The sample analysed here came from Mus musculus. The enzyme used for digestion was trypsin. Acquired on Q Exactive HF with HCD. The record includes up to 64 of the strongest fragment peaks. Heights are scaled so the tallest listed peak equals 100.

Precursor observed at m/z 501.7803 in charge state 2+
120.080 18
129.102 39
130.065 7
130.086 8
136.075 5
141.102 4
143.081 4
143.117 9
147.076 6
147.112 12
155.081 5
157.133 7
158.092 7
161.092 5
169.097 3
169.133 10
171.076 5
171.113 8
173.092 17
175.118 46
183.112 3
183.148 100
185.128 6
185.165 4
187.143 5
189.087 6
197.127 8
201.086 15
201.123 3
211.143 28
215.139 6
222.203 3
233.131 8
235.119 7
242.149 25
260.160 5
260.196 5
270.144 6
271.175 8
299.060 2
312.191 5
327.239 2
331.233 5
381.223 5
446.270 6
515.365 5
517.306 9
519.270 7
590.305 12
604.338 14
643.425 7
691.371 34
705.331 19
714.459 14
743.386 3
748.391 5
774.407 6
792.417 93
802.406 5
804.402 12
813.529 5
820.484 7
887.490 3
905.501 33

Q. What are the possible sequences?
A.
1. PLTSSASAIR (confidence 0.99)

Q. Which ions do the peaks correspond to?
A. internal AI-CO (157.13); y(1)-NH3 (158.09); internal TS-CO (161.09); internal TS-H2O (171.08); y(1) (175.12); a(2) (183.15); internal AI (185.13); internal LT-CO (187.14); internal TS (189.09); internal LT-H2O (197.13); b(2) (211.14); internal LT (215.14); y(2)-NH3 (271.18); b(3) (312.19); y(4) (446.27); y(5) (517.31); y(6) (604.34); y(7) (691.37); y(8)-H2O (774.41); y(8) (792.42); y(9)-H2O (887.49); y(9) (905.50)